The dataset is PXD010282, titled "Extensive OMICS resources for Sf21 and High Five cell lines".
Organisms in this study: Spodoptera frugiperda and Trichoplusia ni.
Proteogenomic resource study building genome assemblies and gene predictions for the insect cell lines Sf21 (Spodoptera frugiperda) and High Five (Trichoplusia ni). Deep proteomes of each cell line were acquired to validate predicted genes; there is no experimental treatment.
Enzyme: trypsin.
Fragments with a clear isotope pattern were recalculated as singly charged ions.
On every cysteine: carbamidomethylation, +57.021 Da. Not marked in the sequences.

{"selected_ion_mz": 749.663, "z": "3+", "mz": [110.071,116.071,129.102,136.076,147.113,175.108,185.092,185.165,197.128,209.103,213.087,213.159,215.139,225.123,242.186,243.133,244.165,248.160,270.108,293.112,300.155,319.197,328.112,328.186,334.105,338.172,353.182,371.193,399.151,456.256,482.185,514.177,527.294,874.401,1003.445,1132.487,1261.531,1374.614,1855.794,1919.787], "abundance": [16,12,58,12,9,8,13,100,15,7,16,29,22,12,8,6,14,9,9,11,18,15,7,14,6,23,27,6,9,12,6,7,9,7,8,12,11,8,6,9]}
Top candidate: LVDPDGEM[Oxidation]LEEEW[Dioxidation]EAHATK
Estimated confidence: fairly confident
Competing matches: none
PTMs: oxidation on M8 and dioxidation on W13; Calculated mass: 2245.9685 Da; Explained intensity: 74%; Backbone bonds with an ion: 12 of 18; Protein: Phosphoacetylglucosamine mutase (LOC118270446, A0A9R0EXN3); Location: 80-98; Protein's organism: Spodoptera frugiperda; Neutral mass: 2245.967 Da; Residues whose order the peaks leave open: L1-V2, P4-M8, W13-E14
Annotation: 147.113 y(1) +K, 248.160 y(2) +T, 319.197 y(3) +A, 456.256 y(4) +H, 527.294 y(5) +A, 874.401 y(7) +W[Dioxidation]E, 1003.445 y(8) +E, 1132.487 y(9) +E, 1261.531 y(10) +E, 1374.614 y(11) +L, 1919.787 y(16), 213.159 b(2) +LV, 328.186 b(3) +D, 129.102 y(1)-18, 116.071 y(2)-17^2+, 1855.794 y(16)-64, 185.165 a(2), 185.092 int DP-28, 209.103 int AH, 213.087 int DP, 215.139 int LE-28, 225.123 int LE-18, 243.133 int LE, 270.108 int PDG, 328.112 int DPD, 334.105 int GEM[Oxidation], 399.151 int PDGE, 110.071 Imm-H